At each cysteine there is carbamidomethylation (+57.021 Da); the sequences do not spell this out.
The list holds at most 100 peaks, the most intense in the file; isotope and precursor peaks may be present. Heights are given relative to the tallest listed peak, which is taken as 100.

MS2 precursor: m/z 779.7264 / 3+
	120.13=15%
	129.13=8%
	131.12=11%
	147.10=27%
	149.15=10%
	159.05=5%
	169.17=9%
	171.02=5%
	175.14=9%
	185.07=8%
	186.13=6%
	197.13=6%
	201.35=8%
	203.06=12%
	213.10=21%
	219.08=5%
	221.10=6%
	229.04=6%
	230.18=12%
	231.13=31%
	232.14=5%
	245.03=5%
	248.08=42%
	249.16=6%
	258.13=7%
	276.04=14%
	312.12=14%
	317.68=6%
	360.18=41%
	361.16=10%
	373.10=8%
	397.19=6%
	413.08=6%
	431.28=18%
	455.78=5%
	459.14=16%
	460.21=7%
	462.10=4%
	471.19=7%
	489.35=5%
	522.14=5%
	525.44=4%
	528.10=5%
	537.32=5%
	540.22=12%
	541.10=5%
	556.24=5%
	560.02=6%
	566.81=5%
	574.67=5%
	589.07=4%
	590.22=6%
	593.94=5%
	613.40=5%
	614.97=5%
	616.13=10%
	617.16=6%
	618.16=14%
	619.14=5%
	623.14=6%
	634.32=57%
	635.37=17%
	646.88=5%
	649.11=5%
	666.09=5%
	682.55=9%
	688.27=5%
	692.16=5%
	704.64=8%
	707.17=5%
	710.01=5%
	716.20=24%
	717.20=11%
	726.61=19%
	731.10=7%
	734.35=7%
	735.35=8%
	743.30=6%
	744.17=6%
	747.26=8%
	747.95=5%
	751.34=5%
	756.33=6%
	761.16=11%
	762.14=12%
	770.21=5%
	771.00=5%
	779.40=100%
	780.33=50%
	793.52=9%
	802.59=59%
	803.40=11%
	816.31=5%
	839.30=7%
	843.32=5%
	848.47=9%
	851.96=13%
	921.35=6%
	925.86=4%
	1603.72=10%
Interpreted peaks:
- 147.10: y1 +K
- 537.32: y4 +FKD
- 634.32: y5 +P
- 317.68: y5^2+
- 747.26: y6 +I
- 848.47: y7 +T
- 590.22: y10^2+ +DTD
- 646.88: y11^2+ +I
- 704.64: y12^2+ +D
- 1603.72: y14 +PV
- 802.59: y14^2+
- 851.96: y15^2+ +V
- 925.86: y16^2+ +F
- 276.04: b2 +QF
- 373.10: b3 +P
- 734.35: b6 +DFV
- 129.13: y1-18
- 258.13: b2-18
- 471.19: b4-17
- 618.16: b5-17
- 716.20: b6-18
- 248.08: a2
- 120.13: immonium F
- 619.14: b5-17 M+1
- 717.20: b6-18 M+1
Best match: QFPDFVPVDIDTDTIPFKDK (99%)
Modifications: none; Backbone bonds with an ion: 13 of 19; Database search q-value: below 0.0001; Protein: ATP-dependent RNA helicase DDX55 (Ddx55, Q6ZPL9); Residues the ladder does not order: Q1-F2, P7-V8, D11-D13, F17-D19

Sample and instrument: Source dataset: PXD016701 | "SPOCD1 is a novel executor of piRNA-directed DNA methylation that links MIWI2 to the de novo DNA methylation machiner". Sample organism: Mus musculus. The sample: material: foetal testis; time: embryonic day 16.5; genotype: Spocd1 HA-tagged (Spocd1HA/+); treatment: benzonase; extract: anti-HA immunoprecipitation. Digestion was done with trypsin. The measurements used Orbitrap Fusion Lumos as the mass spectrometer and HCD for fragmentation. Fragments were measured at unit resolution, so match them within 0.5 m/z.